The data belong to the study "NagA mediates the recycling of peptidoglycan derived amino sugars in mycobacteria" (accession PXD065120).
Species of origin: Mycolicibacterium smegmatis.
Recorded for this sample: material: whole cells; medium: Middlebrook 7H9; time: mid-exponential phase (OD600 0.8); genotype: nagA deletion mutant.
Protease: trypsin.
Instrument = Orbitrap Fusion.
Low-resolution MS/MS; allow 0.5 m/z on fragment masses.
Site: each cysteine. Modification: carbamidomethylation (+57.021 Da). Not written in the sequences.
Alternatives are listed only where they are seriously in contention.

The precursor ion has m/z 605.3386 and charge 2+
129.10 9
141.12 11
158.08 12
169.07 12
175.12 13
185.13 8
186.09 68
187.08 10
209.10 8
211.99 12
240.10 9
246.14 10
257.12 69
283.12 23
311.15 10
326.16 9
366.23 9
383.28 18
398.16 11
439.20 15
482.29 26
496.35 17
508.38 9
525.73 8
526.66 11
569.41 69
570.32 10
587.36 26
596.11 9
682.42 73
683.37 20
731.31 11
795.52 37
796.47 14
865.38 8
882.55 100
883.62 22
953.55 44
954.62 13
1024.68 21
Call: ANAASLLSVHAR (confident)
PTMs: none
Formula: C51H88N18O16
Theoretical neutral mass: 1208.6626 Da
Error: +0.1 ppm
Cleavages seen: 10 of 11
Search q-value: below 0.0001
From protein: NAD-specific glutamate dehydrogenase (gdh, A0R1C2)
Location: 1202-1213
Protein's organism: Mycolicibacterium smegmatis
Measured neutral mass: 1208.663 Da
Fragment assignments:
m/z 882.55: y8
m/z 682.42: y6
m/z 257.12: b3
m/z 569.41: y5
m/z 186.09: b2
m/z 953.55: y9
m/z 795.52: y7
m/z 482.29: y4
m/z 883.62: y8 isotope
m/z 1024.68: y10
m/z 683.37: y6 isotope
m/z 383.28: y3
m/z 796.47: y7 isotope
m/z 175.12: y1
m/z 954.62: y9 isotope
m/z 158.08: a2 or y1-NH3
m/z 169.07: b2-NH3
m/z 398.16: b5-NH3
m/z 311.15: b4-NH3
m/z 246.14: y2
m/z 570.32: y5 isotope
m/z 240.10: b3-NH3
m/z 366.23: y3-NH3